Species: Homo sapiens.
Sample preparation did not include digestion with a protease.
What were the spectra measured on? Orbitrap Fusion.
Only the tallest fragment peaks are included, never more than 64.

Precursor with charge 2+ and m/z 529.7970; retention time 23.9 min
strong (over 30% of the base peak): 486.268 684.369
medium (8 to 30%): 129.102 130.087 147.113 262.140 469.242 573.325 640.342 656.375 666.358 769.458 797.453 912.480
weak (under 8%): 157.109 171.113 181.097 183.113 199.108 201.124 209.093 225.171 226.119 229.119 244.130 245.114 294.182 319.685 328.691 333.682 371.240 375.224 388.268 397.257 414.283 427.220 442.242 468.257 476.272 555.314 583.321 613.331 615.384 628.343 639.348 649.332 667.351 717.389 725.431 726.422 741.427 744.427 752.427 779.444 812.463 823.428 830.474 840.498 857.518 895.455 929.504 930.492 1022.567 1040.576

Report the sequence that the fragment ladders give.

Taking the precursor at m/z 529.7970 with its charge of 2+, we get a neutral mass of 1057.579 Da.

y series, read from the C-terminus, starting from water plus a proton (19.018):
y1 147.113: +128.095 = K
y2 262.140: +115.027 = D
y3 375.224: +113.084 = L/I
y4 476.272: +101.048 = T
y5 573.325: +97.053 = P
Remainder from the last y ion to MH+: 485.26 = an unassigned stretch

With a proton (1.007) as the starting point, the b ladder from the N-terminus reads:
b? 371.240: +370.233 = an unassigned stretch
b? 486.268: +115.028 = D
b? 583.321: +97.053 = P
b? 684.369: +101.048 = T
b? 797.453: +113.084 = L/I
b? 912.480: +115.027 = D
MH+ - H2O - last b ion: 128.10 = K

The steps fix <370.233>DPTLDK, where a mass stands for residues that they leave open. Mass does not tell L from I, so L stands for either.

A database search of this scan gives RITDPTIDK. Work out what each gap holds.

370.233: RIT, 370.233 by calculation
Peptide mass: 1057.577 Da (calculated).

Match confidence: 99%
Fragment annotation: y1-H2O 129.10, y1-NH3 130.09, y1 147.11, internal PT-CO 171.11, internal PT-H2O 181.10, internal PT 199.11, internal ID-CO 201.12, internal ID 229.12, y2-H2O 244.13, y2-NH3 245.11, y2 262.14, b6-H2O^2 333.68, b3 371.24, y3 375.22, internal ITDP 427.22, b4-H2O 468.26, b4-NH3 469.24, y4 476.27, b4 486.27, y5-H2O 555.31, y5 573.33, b5 583.32, a6 656.38, b6-H2O 666.36, b6 684.37, a7 769.46, b7-H2O 779.44, b7 797.45, b8-NH3 895.46, b8 912.48